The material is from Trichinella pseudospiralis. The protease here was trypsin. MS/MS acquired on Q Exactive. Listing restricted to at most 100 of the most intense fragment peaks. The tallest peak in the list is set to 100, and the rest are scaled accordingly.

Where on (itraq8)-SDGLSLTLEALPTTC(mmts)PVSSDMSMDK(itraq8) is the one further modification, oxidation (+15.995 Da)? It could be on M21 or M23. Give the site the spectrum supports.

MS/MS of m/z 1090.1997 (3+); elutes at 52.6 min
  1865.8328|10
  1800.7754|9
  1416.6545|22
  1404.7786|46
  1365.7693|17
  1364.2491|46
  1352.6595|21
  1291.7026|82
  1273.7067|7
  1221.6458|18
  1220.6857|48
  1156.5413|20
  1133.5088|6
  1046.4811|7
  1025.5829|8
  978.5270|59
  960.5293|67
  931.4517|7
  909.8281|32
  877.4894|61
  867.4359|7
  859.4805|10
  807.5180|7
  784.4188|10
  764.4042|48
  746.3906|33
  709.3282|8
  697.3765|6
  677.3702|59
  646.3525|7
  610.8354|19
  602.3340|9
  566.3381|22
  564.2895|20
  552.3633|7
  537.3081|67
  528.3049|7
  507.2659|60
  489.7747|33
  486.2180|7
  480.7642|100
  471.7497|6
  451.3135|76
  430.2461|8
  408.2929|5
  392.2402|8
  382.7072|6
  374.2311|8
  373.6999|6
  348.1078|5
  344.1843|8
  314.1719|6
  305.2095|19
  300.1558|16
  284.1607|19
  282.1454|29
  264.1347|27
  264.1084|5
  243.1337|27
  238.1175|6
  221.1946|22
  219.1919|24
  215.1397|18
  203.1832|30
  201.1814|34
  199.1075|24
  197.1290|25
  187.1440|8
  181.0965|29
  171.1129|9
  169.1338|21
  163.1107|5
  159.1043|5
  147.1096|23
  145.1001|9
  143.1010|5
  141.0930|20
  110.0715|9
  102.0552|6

Supporting ion data: y3 at 697.3765 and y4 at 784.4188. Fit: M21, not M23. M21 bears the modification, and the peptide is (itraq8)-SDGLSLTLEALPTTC(mmts)PVSSDM(ox)SMDK(itraq8).

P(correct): 0.98
Fragment assignments:
451.3135 → y1
566.3381 → y2
697.3765 → y3
784.4188 → y4
931.4517 → y5
1046.4811 → y6
1133.5088 → y7
1416.6545 → y10
392.2402 → b1
507.2659 → b2
564.2895 → b3
677.3702 → b4
764.4042 → b5
877.4894 → b6
978.5270 → b7
1220.6857 → b9
1291.7026 → b10
1404.7786 → b11
1156.5413 → y8-CH4SO
1352.6595 → y10-CH4SO
746.3906 → b5-H2O
859.4805 → b6-H2O
960.5293 → b7-H2O
1273.7067 → b10-H2O
169.1338 → int(PV-CO)
171.1129 → int(GL)
181.0965 → int(PT-H2O)
187.1440 → int(LT-CO)
197.1290 → int(PV)
199.1075 → int(PT)
215.1397 → int(LT)
243.1337 → int(LE)
282.1454 → int(PTT-H2O)
284.1607 → int(PVS)
300.1558 → int(PTT)
486.2180 → int(PVSSD)
102.0552 → E immonium
305.2095 → intact tag